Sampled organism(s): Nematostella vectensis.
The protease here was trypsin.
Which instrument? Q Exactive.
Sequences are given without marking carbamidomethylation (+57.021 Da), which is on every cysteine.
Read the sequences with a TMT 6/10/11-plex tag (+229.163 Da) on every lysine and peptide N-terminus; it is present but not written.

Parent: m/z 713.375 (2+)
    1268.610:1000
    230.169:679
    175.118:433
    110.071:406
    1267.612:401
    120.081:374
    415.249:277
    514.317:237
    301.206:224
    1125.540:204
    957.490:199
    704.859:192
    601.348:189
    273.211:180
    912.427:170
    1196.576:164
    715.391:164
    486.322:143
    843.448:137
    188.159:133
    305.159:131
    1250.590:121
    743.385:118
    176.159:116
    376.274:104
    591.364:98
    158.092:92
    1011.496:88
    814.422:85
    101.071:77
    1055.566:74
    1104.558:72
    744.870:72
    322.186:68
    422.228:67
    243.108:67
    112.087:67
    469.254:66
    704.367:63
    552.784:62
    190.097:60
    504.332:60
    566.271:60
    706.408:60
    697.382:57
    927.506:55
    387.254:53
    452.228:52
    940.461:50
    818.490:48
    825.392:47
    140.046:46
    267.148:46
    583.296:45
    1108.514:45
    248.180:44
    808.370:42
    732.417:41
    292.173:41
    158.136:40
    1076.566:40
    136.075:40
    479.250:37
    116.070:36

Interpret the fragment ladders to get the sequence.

Precursor m/z = 713.375, charge = 2+, neutral mass = 1424.735 Da.

The y ladder begins at 19.018 (water plus a proton) and is read from the C-terminus:
y1 175.118: +156.100 = R
y2 322.186: +147.068 = F
y3 469.254: +147.068 = F
y4 583.296: +114.042 = N
y6 825.392: +242.096 = perhaps N + Q (order unknown)
y7 912.427: +87.035 = S
y8 1011.496: +99.069 = V
y9 1125.540: +114.044 = N
Last y ion to whole peptide (MH+): 300.20 = A with the terminal +229.16

From a start of one proton (1.007), the b ions read from the N-terminal end:
b1 301.206: +300.199 = A with the terminal +229.16
b2 415.249: +114.043 = N
b3 514.317: +99.068 = V
b4 601.348: +87.031 = S
b5 715.391: +114.043 = N
b6 843.448: +128.057 = Q
b7 957.490: +114.042 = N
b8 1104.558: +147.068 = F
Interval from the last b ion to the full peptide (MH+ less H2O): 303.17 = perhaps F + R (order unknown)

The matched peptide is ANVSNQNFFR, calculated mass 1424.736 Da.

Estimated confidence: very high, 99%
Labelled peaks: [(101.071, "immonium Q"), (112.087, "immonium R-NH3"), (120.081, "immonium F"), (158.092, "y1-NH3"), (175.118, "y1"), (230.169, "intact tag"), (243.108, "NQ internal"), (273.211, "a1"), (301.206, "b1"), (305.159, "y2-NH3"), (322.186, "y2"), (387.254, "a2"), (415.249, "b2"), (452.228, "y3-NH3"), (469.254, "y3"), (486.322, "a3"), (514.317, "b3"), (566.271, "y4-NH3"), (583.296, "y4"), (601.348, "b4"), (697.382, "b5-H2O"), (704.367, "parent-H2O++"), (704.859, "parent-NH3++"), (715.391, "b5"), (808.370, "y6-NH3"), (825.392, "y6"), (843.448, "b6"), (912.427, "y7"), (940.461, "b7-NH3"), (957.490, "b7"), (1011.496, "y8"), (1076.566, "a8"), (1104.558, "b8"), (1108.514, "y9-NH3"), (1125.540, "y9")]